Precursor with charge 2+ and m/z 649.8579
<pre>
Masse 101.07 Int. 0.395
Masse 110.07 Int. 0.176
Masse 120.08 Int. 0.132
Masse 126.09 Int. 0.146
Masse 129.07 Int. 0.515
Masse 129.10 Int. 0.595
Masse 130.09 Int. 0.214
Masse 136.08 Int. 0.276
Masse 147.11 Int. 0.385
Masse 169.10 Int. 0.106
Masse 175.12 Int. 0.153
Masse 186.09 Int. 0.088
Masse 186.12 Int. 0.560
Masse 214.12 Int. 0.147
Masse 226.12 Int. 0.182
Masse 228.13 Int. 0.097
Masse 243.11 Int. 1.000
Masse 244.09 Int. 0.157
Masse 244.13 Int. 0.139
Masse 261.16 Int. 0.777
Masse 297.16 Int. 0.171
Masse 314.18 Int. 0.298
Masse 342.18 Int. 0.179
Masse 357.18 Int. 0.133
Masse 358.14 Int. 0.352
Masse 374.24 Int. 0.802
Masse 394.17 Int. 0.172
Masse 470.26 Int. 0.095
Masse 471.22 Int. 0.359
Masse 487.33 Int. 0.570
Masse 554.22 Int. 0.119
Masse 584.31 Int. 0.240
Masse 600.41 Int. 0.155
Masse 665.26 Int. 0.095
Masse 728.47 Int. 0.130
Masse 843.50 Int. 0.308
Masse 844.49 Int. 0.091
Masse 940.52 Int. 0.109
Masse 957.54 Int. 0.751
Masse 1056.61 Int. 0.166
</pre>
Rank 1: GANVNDQIILNK - almost certain
Formula: C55H95N17O19 | Precursor mass error: +1.7 ppm | Explained intensity: 83% | Bond coverage: 10 of 11 | Precursor neutral mass: 1297.701 Da
Annotation:
- b3, 243.11
- y3, 374.24
- y2, 261.16
- y8, 957.54
- y1-H2O, 129.10
- y4, 487.33
- int(NV-CO), 186.12
- b2, 129.07
- a2, 101.07
- y1, 147.11
- int(NDQI), 471.22
- int(NDQ), 358.14
- y7, 843.50
- a4, 314.18
- y1-NH3, 130.09
- b4, 342.18
- y9, 1056.61
- int(DQ), 244.09
- y5, 600.41
- int(NV), 214.12
- int(DQI), 357.18
- y6, 728.47
- b6-NH3, 554.22
- y8-NH3, 940.52
- int(LN), 228.13
- int(DQII), 470.26
- y7 isotope, 844.49
- int(AN), 186.09

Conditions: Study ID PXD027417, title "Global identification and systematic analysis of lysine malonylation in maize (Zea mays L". The sample was obtained from Zea mays. The sample: strain: Qingnong-11; material: young leaves; time: four-leaf stage; setting: greenhouse, 25 °C; extract: anti-malonyllysine antibody enrichment of tryptic peptides. Proteins were cut into peptides with trypsin. The peptide ions were fragmented by HCD; the mass spectrometer was Q Exactive Plus.